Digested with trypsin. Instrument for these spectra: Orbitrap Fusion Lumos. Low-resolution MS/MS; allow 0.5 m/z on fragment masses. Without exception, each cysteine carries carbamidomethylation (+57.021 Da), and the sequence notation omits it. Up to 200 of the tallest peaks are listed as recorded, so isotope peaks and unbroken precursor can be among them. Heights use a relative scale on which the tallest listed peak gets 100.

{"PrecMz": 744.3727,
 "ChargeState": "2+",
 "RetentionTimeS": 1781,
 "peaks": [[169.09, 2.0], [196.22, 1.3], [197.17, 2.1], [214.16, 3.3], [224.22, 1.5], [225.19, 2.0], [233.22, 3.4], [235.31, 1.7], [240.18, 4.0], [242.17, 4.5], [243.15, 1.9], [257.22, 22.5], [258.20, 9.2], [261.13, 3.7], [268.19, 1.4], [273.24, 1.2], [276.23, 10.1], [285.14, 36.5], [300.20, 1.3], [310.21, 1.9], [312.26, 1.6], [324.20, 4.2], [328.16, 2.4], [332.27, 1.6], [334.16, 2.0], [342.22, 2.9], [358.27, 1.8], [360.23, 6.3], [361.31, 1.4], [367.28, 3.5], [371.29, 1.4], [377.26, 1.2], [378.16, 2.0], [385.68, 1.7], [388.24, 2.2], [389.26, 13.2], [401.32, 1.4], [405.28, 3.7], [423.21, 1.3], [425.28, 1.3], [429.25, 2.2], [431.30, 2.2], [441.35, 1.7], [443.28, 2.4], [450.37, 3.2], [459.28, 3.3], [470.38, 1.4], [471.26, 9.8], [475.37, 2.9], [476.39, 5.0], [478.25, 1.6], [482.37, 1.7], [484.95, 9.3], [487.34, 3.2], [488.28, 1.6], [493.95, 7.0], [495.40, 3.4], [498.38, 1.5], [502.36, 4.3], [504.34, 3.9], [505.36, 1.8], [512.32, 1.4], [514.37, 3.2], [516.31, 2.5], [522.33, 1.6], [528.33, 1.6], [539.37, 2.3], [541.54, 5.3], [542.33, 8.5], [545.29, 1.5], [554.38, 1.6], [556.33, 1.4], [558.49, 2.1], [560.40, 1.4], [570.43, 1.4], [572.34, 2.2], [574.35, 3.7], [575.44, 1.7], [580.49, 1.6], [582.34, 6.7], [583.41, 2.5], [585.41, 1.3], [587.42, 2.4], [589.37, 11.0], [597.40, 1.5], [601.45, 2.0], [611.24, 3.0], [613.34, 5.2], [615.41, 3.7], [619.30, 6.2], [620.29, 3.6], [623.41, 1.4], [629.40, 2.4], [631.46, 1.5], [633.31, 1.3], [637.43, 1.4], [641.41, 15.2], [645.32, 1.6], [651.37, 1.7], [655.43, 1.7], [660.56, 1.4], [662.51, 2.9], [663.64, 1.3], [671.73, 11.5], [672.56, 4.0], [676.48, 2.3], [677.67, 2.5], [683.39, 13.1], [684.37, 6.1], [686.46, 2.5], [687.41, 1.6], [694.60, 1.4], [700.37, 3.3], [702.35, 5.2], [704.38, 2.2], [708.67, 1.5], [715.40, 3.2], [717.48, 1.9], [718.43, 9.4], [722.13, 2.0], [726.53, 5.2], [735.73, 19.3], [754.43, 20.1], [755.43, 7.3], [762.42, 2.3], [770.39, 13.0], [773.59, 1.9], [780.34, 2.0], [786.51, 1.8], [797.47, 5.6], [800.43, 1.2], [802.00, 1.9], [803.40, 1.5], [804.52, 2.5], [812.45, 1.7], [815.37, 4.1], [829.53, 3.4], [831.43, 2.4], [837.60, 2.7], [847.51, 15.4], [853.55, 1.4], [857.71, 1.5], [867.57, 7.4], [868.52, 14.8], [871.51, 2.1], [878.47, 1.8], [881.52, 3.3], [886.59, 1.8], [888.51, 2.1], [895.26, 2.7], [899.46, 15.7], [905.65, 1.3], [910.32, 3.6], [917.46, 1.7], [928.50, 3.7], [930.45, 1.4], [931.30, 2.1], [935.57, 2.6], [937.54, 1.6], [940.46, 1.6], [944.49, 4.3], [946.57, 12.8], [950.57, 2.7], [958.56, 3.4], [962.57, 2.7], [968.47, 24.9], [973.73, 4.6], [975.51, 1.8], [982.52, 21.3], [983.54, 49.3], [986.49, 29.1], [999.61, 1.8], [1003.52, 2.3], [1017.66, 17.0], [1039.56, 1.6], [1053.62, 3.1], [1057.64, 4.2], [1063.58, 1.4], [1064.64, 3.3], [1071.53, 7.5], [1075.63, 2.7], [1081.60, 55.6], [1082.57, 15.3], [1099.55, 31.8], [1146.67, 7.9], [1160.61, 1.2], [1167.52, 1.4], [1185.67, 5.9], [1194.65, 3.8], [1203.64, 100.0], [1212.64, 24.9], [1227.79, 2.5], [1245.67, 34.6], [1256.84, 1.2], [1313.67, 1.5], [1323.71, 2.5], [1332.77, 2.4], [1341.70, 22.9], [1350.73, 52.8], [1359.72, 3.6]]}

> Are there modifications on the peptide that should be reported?
No, none.

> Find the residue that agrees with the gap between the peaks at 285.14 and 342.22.
The gap equals 57.08 and corresponds to glycine (G), which has a residue mass of 57.02.

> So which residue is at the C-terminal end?
Lysine, written K.

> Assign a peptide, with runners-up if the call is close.
HFGEAVEESIIEK
Probability correct: 99%

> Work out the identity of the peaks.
{"257.22": "a2", "276.23": "y2", "285.14": "b2", "324.20": "b3-H2O", "342.22": "b3", "389.26": "y3", "443.28": "a4", "471.26": "b4", "502.36": "y4", "514.37": "a5", "542.33": "b5", "572.34": "y5-NH3", "589.37": "y5", "613.34": "a6", "641.41": "b6", "718.43": "y6", "735.73": "p-H2O++", "770.39": "b7", "829.53": "y7-H2O", "847.51": "y7", "881.52": "b8-H2O", "899.46": "b8", "946.57": "y8", "968.47": "b9-H2O", "986.49": "b9", "1017.66": "y9", "1071.53": "a10", "1081.60": "b10-H2O", "1082.57": "b10-H2O 13C", "1099.55": "b10", "1146.67": "y10", "1185.67": "y11-H2O", "1194.65": "b11-H2O", "1203.64": "y11", "1212.64": "b11", "1323.71": "b12-H2O", "1332.77": "y12-H2O", "1341.70": "b12", "1350.73": "y12"}